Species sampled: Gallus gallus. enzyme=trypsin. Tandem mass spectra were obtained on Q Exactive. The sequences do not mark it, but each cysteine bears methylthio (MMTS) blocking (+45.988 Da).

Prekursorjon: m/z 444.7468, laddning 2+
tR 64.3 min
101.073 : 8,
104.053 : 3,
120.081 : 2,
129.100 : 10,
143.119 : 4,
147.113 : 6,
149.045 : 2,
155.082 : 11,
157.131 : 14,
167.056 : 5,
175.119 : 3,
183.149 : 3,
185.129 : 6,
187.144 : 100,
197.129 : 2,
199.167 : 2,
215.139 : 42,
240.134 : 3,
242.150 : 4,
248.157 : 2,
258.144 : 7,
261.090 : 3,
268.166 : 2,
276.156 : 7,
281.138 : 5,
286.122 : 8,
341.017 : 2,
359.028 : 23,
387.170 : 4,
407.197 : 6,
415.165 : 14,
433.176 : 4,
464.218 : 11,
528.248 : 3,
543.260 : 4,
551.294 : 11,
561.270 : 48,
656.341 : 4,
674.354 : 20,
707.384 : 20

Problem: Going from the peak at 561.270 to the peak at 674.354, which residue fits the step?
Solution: The peaks are 113.084 apart, matching leucine or isoleucine (L/I) with residue mass 113.084.

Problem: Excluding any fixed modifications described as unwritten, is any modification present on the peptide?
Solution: Modifications to report: none.

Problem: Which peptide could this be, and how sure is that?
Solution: TLLPGMEK (0.99)

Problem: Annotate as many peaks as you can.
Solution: immonium M 104.053; y1 147.113; internal-PG 155.082; a2 187.144; b2-H2O 197.129; b2 215.139; y2-H2O 258.144; internal-ME 261.090; internal-LPG 268.166; y2 276.156; y5(2+) 281.138; internal-PGM 286.122; y3 407.197; internal-PGME 415.165; y4 464.218; y5-H2O 543.260; y5 561.270; y6-H2O 656.341; y6 674.354